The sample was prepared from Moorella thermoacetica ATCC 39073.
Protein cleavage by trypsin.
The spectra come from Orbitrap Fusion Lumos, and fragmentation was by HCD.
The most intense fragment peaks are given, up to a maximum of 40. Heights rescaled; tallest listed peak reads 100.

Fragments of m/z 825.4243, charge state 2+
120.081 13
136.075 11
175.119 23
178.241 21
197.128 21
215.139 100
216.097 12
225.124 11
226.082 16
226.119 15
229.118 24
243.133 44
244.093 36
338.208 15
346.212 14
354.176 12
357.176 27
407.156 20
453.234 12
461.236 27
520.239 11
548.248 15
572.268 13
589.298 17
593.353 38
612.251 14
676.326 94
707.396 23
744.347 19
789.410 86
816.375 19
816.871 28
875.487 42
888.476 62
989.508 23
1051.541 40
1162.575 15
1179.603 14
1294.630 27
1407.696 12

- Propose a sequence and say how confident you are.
  1. EILDQYVISQDQAK (99%)

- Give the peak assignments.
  [(136.075, "imm Y"), (215.139, "a2"), (216.097, "int. SQ"), (225.124, "b2-H2O"), (229.118, "int. LD"), (243.133, "b2"), (244.093, "int. DQ"), (338.208, "b3-H2O"), (346.212, "y3"), (357.176, "int. LDQ"), (407.156, "int. DQY"), (453.234, "b4-H2O"), (461.236, "y4"), (520.239, "int. LDQY"), (572.268, "y5-NH3"), (589.298, "y5"), (676.326, "y6"), (744.347, "b6-H2O"), (789.410, "y7"), (888.476, "y8"), (1051.541, "y9"), (1162.575, "y10-NH3"), (1179.603, "y10"), (1294.630, "y11"), (1407.696, "y12")]

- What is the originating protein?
  ATP-dependent Clp protease ATP-binding subunit ClpX (clpX, Q2RL30), residues 69 to 82; the same sequence is also encoded elsewhere (other genes: 1).

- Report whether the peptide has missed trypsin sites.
  There are none.

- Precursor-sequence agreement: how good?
  Theory gives m/z 825.4227; the error is then +2.0 ppm.